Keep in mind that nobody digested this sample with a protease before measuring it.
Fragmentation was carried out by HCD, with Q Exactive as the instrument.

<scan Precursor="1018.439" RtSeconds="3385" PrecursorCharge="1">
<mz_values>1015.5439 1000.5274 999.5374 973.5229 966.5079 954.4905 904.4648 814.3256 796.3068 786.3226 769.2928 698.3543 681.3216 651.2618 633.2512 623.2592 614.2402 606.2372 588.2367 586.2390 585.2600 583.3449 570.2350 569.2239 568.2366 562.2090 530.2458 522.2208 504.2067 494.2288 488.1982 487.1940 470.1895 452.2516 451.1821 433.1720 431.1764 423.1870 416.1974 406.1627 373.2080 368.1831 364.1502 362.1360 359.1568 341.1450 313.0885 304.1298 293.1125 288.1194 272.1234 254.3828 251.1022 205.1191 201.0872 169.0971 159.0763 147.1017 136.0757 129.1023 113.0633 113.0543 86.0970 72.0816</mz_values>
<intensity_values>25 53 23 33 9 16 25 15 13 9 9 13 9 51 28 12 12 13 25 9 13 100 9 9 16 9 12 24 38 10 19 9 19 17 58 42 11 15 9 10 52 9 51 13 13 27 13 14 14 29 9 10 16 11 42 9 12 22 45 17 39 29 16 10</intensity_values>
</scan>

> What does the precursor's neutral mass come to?
The expression (m/z − 1.00728) × 1 evaluates to 1017.432 Da.

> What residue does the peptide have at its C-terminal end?
V, that is, valine.

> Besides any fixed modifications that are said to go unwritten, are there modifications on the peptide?
None to report.

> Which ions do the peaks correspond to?
72.08: V immonium, 136.08: Y immonium, 201.09: b2, 205.12: y2, 288.12: int SAE, 364.15: b3, 368.18: y3, 423.19: a4, 433.17: b4-H2O, 451.18: b4, 494.23: a5, 504.21: b5-H2O, 522.22: b5, 633.25: b6-H2O, 651.26: b6, 814.33: b7

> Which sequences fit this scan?
AEYSAEYSV 0.99